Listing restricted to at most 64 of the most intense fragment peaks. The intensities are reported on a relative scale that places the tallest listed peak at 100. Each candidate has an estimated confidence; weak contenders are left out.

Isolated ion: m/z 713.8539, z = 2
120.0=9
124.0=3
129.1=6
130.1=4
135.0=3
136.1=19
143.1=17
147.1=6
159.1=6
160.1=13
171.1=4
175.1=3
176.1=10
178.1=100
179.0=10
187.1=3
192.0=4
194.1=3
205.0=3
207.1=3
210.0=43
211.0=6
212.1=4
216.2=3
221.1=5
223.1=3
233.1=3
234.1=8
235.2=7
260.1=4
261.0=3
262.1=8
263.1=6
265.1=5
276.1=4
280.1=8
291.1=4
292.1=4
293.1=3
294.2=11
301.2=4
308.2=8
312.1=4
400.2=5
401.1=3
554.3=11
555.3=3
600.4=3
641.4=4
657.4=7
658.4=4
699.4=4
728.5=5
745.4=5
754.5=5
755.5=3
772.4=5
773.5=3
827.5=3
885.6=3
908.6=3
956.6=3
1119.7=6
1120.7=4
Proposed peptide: [+57.0215]-LHYEVSSPYFK, probability 60%; or LH[+57.0215]YEVSSPYFK, probability 30%
Observed mass: 1425.693 Da
Assignments under the best match:
F immonium	120.0
y1-H2O	129.1
Y immonium	136.1
a1	143.1
y1	147.1
b1	171.1
y2-H2O	276.1
a2	280.1
y2	294.2
b2	308.2
y4	554.3
y4 iso1	555.3
b4	600.4
b5	699.4
y7	827.5
y9	1119.7
y9 iso1	1120.7

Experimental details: Proteins were cut into peptides with trypsin. For these spectra the fragmentation method was HCD. Fragments were measured at unit resolution, so match them within 0.5 m/z.